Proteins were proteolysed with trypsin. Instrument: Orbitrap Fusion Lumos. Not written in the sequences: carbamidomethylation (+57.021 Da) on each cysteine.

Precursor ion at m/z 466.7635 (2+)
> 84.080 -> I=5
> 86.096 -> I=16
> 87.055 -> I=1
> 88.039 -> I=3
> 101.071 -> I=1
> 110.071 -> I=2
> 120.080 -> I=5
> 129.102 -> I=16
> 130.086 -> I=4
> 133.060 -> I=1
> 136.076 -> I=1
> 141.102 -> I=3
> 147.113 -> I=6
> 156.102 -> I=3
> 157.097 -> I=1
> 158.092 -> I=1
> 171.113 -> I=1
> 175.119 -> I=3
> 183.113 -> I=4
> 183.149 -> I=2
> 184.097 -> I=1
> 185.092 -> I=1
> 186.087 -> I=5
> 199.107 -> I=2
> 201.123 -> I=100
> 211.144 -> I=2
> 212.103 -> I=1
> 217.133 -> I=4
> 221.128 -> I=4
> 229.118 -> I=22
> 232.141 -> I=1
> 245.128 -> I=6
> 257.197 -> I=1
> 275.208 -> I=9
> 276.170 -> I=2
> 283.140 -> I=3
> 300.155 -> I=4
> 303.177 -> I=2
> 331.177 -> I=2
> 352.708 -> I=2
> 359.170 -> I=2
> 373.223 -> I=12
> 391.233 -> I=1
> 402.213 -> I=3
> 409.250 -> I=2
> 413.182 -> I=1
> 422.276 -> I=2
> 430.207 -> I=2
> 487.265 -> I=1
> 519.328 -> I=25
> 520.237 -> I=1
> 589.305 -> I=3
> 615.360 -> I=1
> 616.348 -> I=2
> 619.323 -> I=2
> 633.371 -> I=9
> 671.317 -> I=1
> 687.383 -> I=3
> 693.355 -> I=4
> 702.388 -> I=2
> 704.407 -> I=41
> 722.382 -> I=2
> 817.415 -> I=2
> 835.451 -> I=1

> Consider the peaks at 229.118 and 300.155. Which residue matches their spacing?
With a residue mass of 71.037, alanine (A) matches the gap of 71.037.

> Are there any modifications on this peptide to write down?
None.

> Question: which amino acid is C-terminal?
It is lysine (K).

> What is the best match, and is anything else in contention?
DIANPFKK
Certainty: 0.99

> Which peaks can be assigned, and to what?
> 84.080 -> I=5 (immonium K-NH3)
> 86.096 -> I=16 (immonium L/I)
> 87.055 -> I=1 (immonium N)
> 88.039 -> I=3 (a1)
> 101.071 -> I=1 (n/a)
> 110.071 -> I=2 (n/a)
> 120.080 -> I=5 (immonium F)
> 129.102 -> I=16 (y1-H2O)
> 130.086 -> I=4 (y1-NH3)
> 133.060 -> I=1 (n/a)
> 136.076 -> I=1 (n/a)
> 141.102 -> I=3 (n/a)
> 147.113 -> I=6 (y1)
> 156.102 -> I=3 (n/a)
> 157.097 -> I=1 (n/a)
> 158.092 -> I=1 (int(AN-CO))
> 171.113 -> I=1 (n/a)
> 175.119 -> I=3 (n/a)
> 183.113 -> I=4 (n/a)
> 183.149 -> I=2 (n/a)
> 184.097 -> I=1 (n/a)
> 185.092 -> I=1 (n/a)
> 186.087 -> I=5 (int(AN))
> 199.107 -> I=2 (n/a)
> 201.123 -> I=100 (a2)
> 211.144 -> I=2 (n/a)
> 212.103 -> I=1 (int(NP))
> 217.133 -> I=4 (int(PF-CO))
> 221.128 -> I=4 (n/a)
> 229.118 -> I=22 (b2)
> 232.141 -> I=1 (n/a)
> 245.128 -> I=6 (int(PF))
> 257.197 -> I=1 (y2-H2O)
> 275.208 -> I=9 (y2)
> 276.170 -> I=2 (int(FK))
> 283.140 -> I=3 (int(ANP))
> 300.155 -> I=4 (b3)
> 303.177 -> I=2 (n/a)
> 331.177 -> I=2 (n/a)
> 352.708 -> I=2 (y6(2+))
> 359.170 -> I=2 (int(NPF))
> 373.223 -> I=12 (int(PFK))
> 391.233 -> I=1 (n/a)
> 402.213 -> I=3 (n/a)
> 409.250 -> I=2 (y7(2+))
> 413.182 -> I=1 (n/a)
> 422.276 -> I=2 (y3)
> 430.207 -> I=2 (int(ANPF))
> 487.265 -> I=1 (int(NPFK))
> 519.328 -> I=25 (y4)
> 520.237 -> I=1 (n/a)
> 589.305 -> I=3 (n/a)
> 615.360 -> I=1 (n/a)
> 616.348 -> I=2 (y5-NH3)
> 619.323 -> I=2 (n/a)
> 633.371 -> I=9 (y5)
> 671.317 -> I=1 (n/a)
> 687.383 -> I=3 (y6-NH3)
> 693.355 -> I=4 (n/a)
> 702.388 -> I=2 (n/a)
> 704.407 -> I=41 (y6)
> 722.382 -> I=2 (n/a)
> 817.415 -> I=2 (n/a)
> 835.451 -> I=1 (n/a)

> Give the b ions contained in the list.
b2 and b3.

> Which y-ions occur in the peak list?
y1, y2, y3, y4, y5, y6 and y7.

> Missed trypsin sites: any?
Yes, 1: after K7.